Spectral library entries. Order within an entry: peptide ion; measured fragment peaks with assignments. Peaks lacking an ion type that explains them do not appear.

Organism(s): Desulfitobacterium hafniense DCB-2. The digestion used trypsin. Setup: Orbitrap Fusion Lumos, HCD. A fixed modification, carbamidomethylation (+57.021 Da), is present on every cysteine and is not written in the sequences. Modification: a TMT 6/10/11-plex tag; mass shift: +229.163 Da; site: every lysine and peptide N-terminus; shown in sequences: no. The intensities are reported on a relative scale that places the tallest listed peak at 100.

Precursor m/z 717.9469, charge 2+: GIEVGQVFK
186.0887=6 "int GQ", 230.1719=91 "intact tag", 259.1987=9 "a1+", 285.1580=9 "int VGQ", 287.1939=45 "b1+", 372.2841=41 "a2+",
376.2790=48 "y1+", 400.2793=36 "b2+", 501.3280=25 "a3+", 523.3489=53 "y2+", 529.3231=100 "b3+", 600.3972=18 "a4+",
622.4181=28 "y3+", 628.3923=34 "b4+", 685.4142=31 "b5+", 708.9403=6 "prec-H2O++", 709.4329=8 "prec-NH3++", 750.4773=9 "y4+",
785.4788=28 "a6+", 807.4995=55 "y5+", 813.4737=84 "b6+", 884.5475=14 "a7+", 906.5689=34 "y6+", 912.5427=42 "b7+",
1017.6021=5 "y7-H2O+", 1035.6123=28 "y7+", 1059.6122=20 "b8+", 1148.6967=9 "y8+"
Confidence in the match: 99%

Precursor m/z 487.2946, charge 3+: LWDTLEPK
102.0557=10 "E immonium", 187.1456=3 "int TL-CO", 215.1406=3 "int TL", 230.1720=30 "intact tag", 237.1698=24 "y2++", 243.1358=2 "int LE",
315.2620=7 "a1+", 343.2572=22 "b1+", 358.2318=3 "y4++", 376.2791=48 "y1+", 473.3327=100 "y2+", 501.3432=2 "a2+",
529.3383=11 "b2+", 584.3657=9 "y3-H2O+", 602.3762=6 "y3+", 644.3658=75 "b3+", 717.4192=10 "a4+", 727.4036=25 "b4-H2O+",
745.4144=50 "b4+", 830.5041=6 "a5+", 840.4886=2 "b5-H2O+", 858.4993=10 "b5+", 987.5430=2 "b6+"
Confidence in the match: 99%

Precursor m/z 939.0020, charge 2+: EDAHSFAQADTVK
110.0720=8 "H immonium", 225.0997=6 "int HS", 230.1717=55 "intact tag", 331.2203=10 "a1+", 359.2155=14 "b1+", 376.2788=48 "y1+",
474.2436=100 "b2+", 475.3484=16 "y2+", 517.2860=12 "a3+", 545.2813=49 "b3+", 576.3963=46 "y3+", 654.3461=29 "a4+",
682.3409=44 "b4+", 691.4244=16 "y4+", 741.3783=14 "a5+", 751.3624=14 "b12++", 762.4615=18 "y5+", 769.3735=31 "b5+",
888.4476=15 "a6+", 890.5209=12 "y6+", 898.4324=13 "b6-H2O+", 916.4427=18 "b6+", 929.9954=7 "prec-H2O++", 961.5582=19 "y7+",
987.4803=21 "b7+", 1108.6278=15 "y8+", 1115.5391=20 "b8+", 1186.5771=6 "b9+", 1195.6600=23 "y9+", 1301.6040=23 "b10+",
1332.7196=7 "y10+", 1384.6414=6 "b11-H2O+", 1403.7565=7 "y11+"
Confidence in the match: 99%

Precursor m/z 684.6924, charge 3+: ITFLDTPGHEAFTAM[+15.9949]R
110.0721=51 "H immonium", 120.0817=7 "F immonium", 175.1202=10 "y1+", 195.0892=6 "int GH", 230.1718=16 "intact tag", 267.1108=10 "int HE",
292.1427=6 "int PGH", 315.2620=9 "a1+", 343.2573=14 "b1+", 421.1867=6 "int PGHE", 430.2443=9 "y4-CH4SO+", 444.3057=21 "b2+",
457.7312=11 "y8-CH4SO++", 489.7302=7 "y8++", 494.2428=5 "y4+", 563.3795=8 "a3+", 577.3138=14 "y5-CH4SO+", 591.3754=37 "b3+",
648.3509=41 "y6-CH4SO+", 670.8619=7 "b10++", 704.4608=21 "b4+", 712.3502=11 "y6+", 777.3943=48 "y7-CH4SO+", 819.4875=100 "b5+",
841.3930=11 "y7+", 892.5412=6 "a6+", 914.4537=12 "y8-CH4SO+", 920.5356=26 "b6+", 971.4755=27 "y9-CH4SO+", 1035.4706=5 "y9+",
1068.5289=22 "y10-CH4SO+", 1074.6107=19 "b8+"
Confidence in the match: 99%

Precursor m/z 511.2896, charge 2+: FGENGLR
120.0819=36 "F immonium", 158.0938=24 "y1-NH3+", 175.1205=71 "y1+", 230.1722=100 "intact tag", 377.2421=16 "b1+", 434.2646=14 "b2+",
459.2715=20 "y4+", 535.3126=15 "a3+", 563.3075=34 "b3+", 645.3367=20 "y6+", 677.3509=27 "b4+", 734.3731=62 "b5+"
Confidence in the match: 99%

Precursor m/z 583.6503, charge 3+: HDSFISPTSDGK
110.0721=22 "H immonium", 120.0816=29 "F immonium", 171.1140=21 "int PT-CO", 199.1091=13 "int PT", 230.1718=47 "intact tag", 285.1501=25 "b3++",
367.2321=16 "b1+", 376.2787=16 "y1+", 417.2353=14 "y6++", 433.3010=95 "y2+", 482.2604=40 "b2+", 548.3287=43 "y3+",
569.2929=66 "b3+", 635.3612=78 "y4+", 688.3669=50 "a4+", 698.3513=14 "b4-H2O+", 716.3622=100 "b4+", 736.4094=50 "y5+",
801.4516=14 "a5+", 829.4469=30 "b5+", 833.4627=40 "y6+", 898.4688=23 "b6-H2O+", 916.4791=19 "b6+", 920.4952=15 "y7+"
Confidence in the match: 99%